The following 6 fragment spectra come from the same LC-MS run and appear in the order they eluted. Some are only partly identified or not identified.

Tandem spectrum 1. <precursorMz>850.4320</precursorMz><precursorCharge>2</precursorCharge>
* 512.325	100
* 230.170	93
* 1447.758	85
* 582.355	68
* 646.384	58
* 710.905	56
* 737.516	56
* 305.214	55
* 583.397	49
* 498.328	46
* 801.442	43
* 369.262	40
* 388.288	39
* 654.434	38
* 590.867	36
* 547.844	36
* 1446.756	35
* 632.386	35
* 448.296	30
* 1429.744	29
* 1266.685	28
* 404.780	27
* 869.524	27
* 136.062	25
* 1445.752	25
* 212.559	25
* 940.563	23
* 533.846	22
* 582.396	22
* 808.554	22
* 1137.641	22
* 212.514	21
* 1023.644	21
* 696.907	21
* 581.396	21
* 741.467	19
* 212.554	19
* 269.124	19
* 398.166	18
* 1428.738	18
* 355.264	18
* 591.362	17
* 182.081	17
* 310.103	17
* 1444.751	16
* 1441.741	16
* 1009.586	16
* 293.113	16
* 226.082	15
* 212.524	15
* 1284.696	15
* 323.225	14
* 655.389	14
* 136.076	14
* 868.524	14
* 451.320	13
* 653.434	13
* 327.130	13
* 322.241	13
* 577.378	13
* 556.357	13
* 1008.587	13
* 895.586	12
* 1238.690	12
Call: [TMTpro]-K[TMTpro]ASQAS[Phospho]QEY (prob. 99%)
Theoretical neutral mass: 1698.8475 Da
Error: +1.1 ppm
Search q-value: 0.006
Protein: Histone H2AX (H2ax, P27661)
Peaks accounted for:
imm(Y) 136.076
y1+ 182.081
y2-H2O+ 293.113
cleaved tag 305.214
b4++ 512.325
b5++ 547.844
b6-H3PO4++ 582.355
b7-H3PO4++ 646.384
b8-H3PO4++ 710.905
b1+ 737.516
prec-H3PO4++ 801.442
b2+ 808.554
b3+ 895.586
b4+ 1023.644

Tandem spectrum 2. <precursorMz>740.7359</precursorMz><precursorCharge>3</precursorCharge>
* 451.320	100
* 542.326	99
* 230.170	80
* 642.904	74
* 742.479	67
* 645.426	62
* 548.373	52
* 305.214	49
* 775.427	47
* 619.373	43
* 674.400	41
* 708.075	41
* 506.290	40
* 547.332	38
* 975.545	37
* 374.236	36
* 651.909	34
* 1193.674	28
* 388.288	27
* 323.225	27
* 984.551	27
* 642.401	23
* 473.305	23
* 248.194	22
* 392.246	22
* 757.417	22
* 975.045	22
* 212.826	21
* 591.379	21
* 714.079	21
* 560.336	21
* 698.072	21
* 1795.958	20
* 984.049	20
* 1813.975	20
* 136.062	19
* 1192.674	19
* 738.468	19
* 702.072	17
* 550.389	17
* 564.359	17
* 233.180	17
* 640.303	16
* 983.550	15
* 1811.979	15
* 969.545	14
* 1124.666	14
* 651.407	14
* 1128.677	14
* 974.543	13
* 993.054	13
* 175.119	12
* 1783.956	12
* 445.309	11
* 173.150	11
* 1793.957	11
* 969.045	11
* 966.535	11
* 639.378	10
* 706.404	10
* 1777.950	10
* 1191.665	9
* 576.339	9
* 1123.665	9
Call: [TMTpro]-SNLSS[Phospho]PVRQESTVK[TMTpro] (prob. 98%)
Theoretical neutral mass: 2219.1808 Da
Error: +2.3 ppm
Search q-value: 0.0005
Protein: Centromere protein R (Itgb3bp, Q9CQ82)
Peaks accounted for:
cleaved tag 305.214
b1+ 392.246
y1+ 451.320
b2+ 506.290
y2+ 550.389
y7++ 576.339
a3+ 591.379
b3+ 619.373
y9++ 674.400
b4+ 706.404
prec-H3PO4+++ 708.075
y4+ 738.468
b5-H3PO4+ 775.427

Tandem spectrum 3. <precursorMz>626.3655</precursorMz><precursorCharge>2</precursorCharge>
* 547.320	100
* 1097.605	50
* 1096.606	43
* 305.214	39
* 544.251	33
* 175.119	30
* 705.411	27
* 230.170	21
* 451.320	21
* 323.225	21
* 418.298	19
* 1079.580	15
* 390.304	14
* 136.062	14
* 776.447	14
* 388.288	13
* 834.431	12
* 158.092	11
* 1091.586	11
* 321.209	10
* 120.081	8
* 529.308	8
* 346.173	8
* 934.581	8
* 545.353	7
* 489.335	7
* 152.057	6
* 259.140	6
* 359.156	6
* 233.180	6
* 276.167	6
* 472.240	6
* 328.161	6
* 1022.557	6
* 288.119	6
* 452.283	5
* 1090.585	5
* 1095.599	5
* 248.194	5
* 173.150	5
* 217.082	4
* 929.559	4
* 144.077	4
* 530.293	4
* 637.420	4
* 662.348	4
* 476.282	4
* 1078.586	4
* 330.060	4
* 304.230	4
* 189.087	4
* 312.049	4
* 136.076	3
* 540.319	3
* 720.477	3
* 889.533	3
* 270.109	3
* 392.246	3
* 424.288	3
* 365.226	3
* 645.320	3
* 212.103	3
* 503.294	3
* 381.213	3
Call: [TMTpro]-IATDALSTR (prob. 99%)
Theoretical neutral mass: 1250.7155 Da
Error: +0.8 ppm
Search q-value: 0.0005
Protein: Mast cell carboxypeptidase A (Cpa3, P15089)
Peaks accounted for:
y1-NH3+ 158.092
y1+ 175.119
y2-NH3+ 259.140
internal-ATD-H2O 270.109
y2+ 276.167
internal-ATD 288.119
cleaved tag 305.214
y3-NH3+ 346.173
internal-ATDA 359.156
a1+ 390.304
b1+ 418.298
y4+ 476.282
b2+ 489.335
y5-H2O+ 529.308
y5-NH3+ 530.293
y5+ 547.320
y6-NH3+ 645.320
y6+ 662.348
b4+ 705.411
b5+ 776.447
y8+ 834.431
b6+ 889.533

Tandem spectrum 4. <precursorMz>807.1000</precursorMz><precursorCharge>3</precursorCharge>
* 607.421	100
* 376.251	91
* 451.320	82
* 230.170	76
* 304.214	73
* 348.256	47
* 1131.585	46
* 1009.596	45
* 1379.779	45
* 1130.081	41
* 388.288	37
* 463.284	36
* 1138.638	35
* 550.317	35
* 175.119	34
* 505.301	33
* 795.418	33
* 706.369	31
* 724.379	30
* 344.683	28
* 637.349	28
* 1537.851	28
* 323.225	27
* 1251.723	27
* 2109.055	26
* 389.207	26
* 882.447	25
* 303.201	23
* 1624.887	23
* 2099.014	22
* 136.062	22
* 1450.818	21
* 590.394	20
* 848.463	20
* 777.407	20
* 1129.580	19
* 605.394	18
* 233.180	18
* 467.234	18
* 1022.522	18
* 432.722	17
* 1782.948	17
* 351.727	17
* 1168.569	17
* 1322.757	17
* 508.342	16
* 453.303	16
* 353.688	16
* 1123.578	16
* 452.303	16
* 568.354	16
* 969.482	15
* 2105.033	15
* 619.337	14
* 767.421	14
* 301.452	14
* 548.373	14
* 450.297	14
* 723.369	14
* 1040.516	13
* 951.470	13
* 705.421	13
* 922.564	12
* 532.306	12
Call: [TMTpro]-ASSSSASSAGALESSLDRK[TMTpro] (prob. 99%)
Theoretical neutral mass: 2418.2847 Da
Error: -2.7 ppm
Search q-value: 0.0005
Protein: Regulation of nuclear pre-mRNA domain-containing protein 2 (Rprd2, Q6NXI6)
Peaks accounted for:
y2++ 304.214
a1+ 348.256
b1+ 376.251
y1+ 451.320
b2+ 463.284
y6++ 505.301
b3-H2O+ 532.306
b3+ 550.317
y2-NH3+ 590.394
y2+ 607.421
b4-H2O+ 619.337
b4+ 637.349
y3-NH3+ 705.421
b5-H2O+ 706.369
b5+ 724.379
a6+ 767.421
b6-H2O+ 777.407
b6+ 795.418
y14++ 848.463
b7+ 882.447
y5+ 922.564
b8-H2O+ 951.470
b8+ 969.482
y6+ 1009.596
y18++ 1022.522
b9+ 1040.516
y7+ 1138.638
b11+ 1168.569
y8+ 1251.723
y9+ 1322.757
y10+ 1379.779
y11+ 1450.818
y12+ 1537.851
y13+ 1624.887
y15+ 1782.948

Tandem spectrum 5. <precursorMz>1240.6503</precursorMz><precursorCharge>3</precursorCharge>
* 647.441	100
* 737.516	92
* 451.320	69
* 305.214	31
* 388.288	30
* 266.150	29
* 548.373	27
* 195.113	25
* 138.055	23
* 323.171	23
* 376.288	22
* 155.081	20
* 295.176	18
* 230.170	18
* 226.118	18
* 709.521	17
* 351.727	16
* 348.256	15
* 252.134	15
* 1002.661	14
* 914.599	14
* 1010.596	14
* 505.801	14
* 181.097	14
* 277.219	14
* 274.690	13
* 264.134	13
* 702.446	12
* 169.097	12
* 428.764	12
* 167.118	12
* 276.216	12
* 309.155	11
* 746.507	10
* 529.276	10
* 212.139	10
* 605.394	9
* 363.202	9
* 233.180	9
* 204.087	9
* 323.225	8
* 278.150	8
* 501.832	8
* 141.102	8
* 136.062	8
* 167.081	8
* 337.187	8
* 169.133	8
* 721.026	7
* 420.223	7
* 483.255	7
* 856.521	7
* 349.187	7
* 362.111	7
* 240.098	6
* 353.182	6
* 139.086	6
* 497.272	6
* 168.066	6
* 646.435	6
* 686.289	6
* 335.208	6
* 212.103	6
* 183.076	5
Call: no confident match

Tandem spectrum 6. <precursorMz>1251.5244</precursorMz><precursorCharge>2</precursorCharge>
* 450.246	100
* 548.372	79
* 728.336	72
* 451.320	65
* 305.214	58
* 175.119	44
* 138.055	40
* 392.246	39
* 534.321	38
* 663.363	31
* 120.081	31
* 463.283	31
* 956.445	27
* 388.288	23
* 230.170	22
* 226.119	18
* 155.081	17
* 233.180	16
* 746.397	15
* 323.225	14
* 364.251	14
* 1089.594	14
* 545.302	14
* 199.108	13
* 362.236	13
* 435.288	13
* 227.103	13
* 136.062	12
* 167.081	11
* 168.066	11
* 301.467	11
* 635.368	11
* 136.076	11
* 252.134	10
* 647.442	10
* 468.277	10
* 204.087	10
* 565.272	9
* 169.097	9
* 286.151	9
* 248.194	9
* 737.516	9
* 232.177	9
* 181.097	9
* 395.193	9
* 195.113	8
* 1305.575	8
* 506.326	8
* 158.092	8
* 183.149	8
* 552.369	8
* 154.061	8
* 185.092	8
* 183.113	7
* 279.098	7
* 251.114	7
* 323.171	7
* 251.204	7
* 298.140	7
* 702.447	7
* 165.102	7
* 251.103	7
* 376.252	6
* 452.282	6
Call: [TMTpro]-SAAEM[Oxidation]YGS[Phospho]SFDLDYDFQR (prob. 50%) or [TMTpro]-SAAEM[Oxidation]Y[Phospho]GSSFDLDYDFQR (prob. 45%)
The fragments leave the site open.
Protein: Isoform C1 of Heterogeneous nuclear ribonucleoproteins C1/C2 (Hnrnpc, Q9Z204-2)
Peaks accounted for (best match):
imm(F) 120.081
imm(Y) 136.076
y1-NH3+ 158.092
y1+ 175.119
internal-DY-CO 251.103
internal-DY 279.098
y2-NH3+ 286.151
cleaved tag 305.214
a1+ 364.251
b1+ 392.246
a2+ 435.288
y3+ 450.246
b2+ 463.283
a3+ 506.326
b3+ 534.321
y4+ 565.272
a4+ 635.368
b4+ 663.363
y5+ 728.336
b5-CH4SO+ 746.397
y7+ 956.445
y10+ 1305.575

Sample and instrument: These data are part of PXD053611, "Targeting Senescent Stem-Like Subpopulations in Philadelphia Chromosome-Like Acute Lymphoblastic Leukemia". Material from Mus musculus was analysed. Cells were lysed, digested, desalted and labelled with TMT16, then pooled. The pool was separated by high-pH HPLC into 40 fractions concatenated to 20. Phosphopeptides were enriched with TiO2 and analysed on a Q Exactive HF. Sample conditions: run type: fraction series; material: leukemia cells from xenograft; health: CRLF2-rearranged Ph-like B-cell acute lymphoblastic leukemia; treatment: ruxolitinib in vivo; extract: TiO2 phosphopeptide enrichment; mixed channels: ruxolitinib 0, 3, 7, 28, 56 days in two xenograft models; fraction: 2. Digestion enzyme: trypsin. Recorded with HCD fragmentation (instrument: Q Exactive HF).